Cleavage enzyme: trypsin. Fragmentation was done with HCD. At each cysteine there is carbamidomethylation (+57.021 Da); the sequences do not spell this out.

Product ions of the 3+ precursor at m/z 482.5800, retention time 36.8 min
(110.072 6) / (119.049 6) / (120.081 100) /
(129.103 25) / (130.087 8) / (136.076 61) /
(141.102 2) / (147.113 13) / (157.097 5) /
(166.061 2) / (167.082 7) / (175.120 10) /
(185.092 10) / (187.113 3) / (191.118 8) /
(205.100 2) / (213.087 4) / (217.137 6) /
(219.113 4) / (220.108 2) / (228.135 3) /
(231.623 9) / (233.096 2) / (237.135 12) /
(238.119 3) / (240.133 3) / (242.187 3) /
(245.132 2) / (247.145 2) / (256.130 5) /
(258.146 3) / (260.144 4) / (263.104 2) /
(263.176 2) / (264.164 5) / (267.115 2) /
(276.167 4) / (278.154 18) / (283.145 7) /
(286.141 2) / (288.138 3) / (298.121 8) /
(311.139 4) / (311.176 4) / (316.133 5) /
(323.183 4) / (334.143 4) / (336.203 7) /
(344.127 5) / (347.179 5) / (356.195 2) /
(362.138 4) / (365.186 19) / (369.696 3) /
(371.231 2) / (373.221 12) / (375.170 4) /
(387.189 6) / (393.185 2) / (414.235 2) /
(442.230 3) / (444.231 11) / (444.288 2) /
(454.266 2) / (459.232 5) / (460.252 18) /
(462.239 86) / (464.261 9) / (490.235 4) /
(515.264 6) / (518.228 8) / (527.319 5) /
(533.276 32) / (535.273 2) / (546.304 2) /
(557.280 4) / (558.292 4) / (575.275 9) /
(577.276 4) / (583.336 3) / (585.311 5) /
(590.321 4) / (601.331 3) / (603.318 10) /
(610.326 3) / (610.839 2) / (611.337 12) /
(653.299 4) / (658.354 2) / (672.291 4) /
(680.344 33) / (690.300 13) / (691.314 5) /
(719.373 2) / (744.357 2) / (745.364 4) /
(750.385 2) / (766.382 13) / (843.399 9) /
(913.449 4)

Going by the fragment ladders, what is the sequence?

The precursor sits at m/z 482.5800 with charge 3+, so the neutral mass is 1444.718 Da.

y series (read from the C-terminus; start 19.018, water plus a proton):
y1 147.113: +128.095 = K
y2 278.154: +131.041 = M
y3 365.186: +87.032 = S
y4 462.239: +97.053 = P
y5 533.276: +71.037 = A
y6 680.344: +147.068 = F
Subtracting the last y ion from MH+: 765.38 = a stretch that the mass alone does not identify

b ladder, starting at 1.007 for a proton, read from the N-terminus:
b2 242.187: +241.180 = a gap that could be K + L/I
b3 371.231: +129.044 = E
b5 603.318: +232.087 = a gap that could be M + T
b6 766.382: +163.064 = Y
b7 913.449: +147.067 = F

These singly charged ions give only part of the sequence: [241.180]E[232.087]YFAPSMK.

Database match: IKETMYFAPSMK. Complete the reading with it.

241.180 = IK (calculated 241.179)
232.087 = TM (calculated 232.088)
Peptide mass: 1444.709 Da (calculated).

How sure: confident
Assigned peaks: 120.081 = imm. F | 129.103 = y1-H2O+ | 130.087 = y1-NH3+ | 136.076 = imm. Y | 147.113 = y1+ | 157.097 = int PS-CO | 167.082 = int PS-H2O | 185.092 = int PS | 191.118 = int FA-CO | 205.100 = int TM-CO | 219.113 = int FA | 231.623 = y4++ | 233.096 = int TM | 238.119 = int APS-H2O | 240.133 = int KE-H2O | 242.187 = b2+ | 256.130 = int APS | 258.146 = int KE | 260.144 = y2-H2O+ | 278.154 = y2+ | 283.145 = int YF-CO | 298.121 = int PSM-H2O | 311.139 = int YF | 316.133 = int PSM | 344.127 = int ETM-H2O | 347.179 = y3-H2O+ | 362.138 = int ETM | 365.186 = y3+ | 371.231 = b3+ | 444.231 = y4-H2O+ | 454.266 = b4-H2O+ | 462.239 = y4+ | 490.235 = int KETM | 515.264 = y5-H2O+ | 533.276 = y5+ | 585.311 = b5-H2O+ | 603.318 = b5+ | 680.344 = y6+ | 766.382 = b6+ | 913.449 = b7+